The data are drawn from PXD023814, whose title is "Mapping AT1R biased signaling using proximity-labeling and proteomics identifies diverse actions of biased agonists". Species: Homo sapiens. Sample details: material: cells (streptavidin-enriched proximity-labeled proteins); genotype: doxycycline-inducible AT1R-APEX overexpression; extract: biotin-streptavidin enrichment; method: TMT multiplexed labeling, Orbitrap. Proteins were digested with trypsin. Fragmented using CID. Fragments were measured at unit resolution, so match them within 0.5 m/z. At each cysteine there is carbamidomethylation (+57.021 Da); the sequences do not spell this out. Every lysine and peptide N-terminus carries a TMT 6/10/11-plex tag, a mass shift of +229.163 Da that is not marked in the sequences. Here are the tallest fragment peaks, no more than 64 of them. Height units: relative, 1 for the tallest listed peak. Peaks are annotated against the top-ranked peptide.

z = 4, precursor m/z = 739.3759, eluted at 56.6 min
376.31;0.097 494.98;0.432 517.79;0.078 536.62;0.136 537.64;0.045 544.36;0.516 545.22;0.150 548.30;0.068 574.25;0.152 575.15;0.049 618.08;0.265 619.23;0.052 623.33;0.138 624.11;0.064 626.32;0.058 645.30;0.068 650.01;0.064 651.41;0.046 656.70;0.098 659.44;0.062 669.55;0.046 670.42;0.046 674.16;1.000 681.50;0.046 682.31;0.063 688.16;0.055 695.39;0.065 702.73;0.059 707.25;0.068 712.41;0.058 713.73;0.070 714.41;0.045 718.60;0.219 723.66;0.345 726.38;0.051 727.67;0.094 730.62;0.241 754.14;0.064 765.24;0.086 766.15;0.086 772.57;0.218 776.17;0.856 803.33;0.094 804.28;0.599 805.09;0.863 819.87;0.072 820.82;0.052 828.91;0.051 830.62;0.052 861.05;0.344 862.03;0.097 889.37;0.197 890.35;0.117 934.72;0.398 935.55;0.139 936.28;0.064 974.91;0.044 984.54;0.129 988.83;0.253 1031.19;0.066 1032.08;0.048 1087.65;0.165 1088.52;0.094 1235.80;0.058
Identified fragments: -
Leading candidate: no confident match
Observed mass: 2953.474 Da